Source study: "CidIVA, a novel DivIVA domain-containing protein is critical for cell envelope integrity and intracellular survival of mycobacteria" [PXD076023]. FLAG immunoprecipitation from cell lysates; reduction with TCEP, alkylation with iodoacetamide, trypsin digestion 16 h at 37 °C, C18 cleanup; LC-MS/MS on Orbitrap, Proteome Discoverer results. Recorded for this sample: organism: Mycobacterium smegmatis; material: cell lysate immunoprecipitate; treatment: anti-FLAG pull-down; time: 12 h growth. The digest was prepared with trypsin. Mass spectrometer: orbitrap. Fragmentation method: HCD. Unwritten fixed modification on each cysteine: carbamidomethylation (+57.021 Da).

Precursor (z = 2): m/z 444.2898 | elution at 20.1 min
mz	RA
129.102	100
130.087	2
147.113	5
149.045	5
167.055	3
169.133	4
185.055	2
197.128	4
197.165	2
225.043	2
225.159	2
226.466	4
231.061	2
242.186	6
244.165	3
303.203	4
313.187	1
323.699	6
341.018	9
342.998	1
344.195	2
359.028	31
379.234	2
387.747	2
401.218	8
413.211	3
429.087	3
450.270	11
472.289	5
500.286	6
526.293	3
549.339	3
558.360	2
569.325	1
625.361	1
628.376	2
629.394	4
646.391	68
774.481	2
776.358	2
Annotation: 147.113: y(1), 303.203: y(3), 450.270: y(4), 549.339: y(5), 646.391: y(6), 323.699: y(6)^2, 774.481: y(7), 387.747: y(7)^2, 242.186: b(2), 129.102: y(1)-H2O, 130.087: y(1)-NH3, 379.234: y(7)-NH3^2, 225.159: b(2)-NH3, 313.187: b(6)-NH3^2, 344.195: int(PVF), 401.218: int(PVFG), 472.289: int(KPVF), 500.286: int(PVFGV)
Peptide: LKPVFGVK
Posterior probability: 99%
Modified residues: none; Monoisotopic mass: 886.5640 Da; Error: +1.2 ppm; Share of listed intensity explained: 72%; Bond coverage: 6 of 7; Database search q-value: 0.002; Precursor neutral mass: 886.565 Da; Order not fixed by the main ion series: G6-V7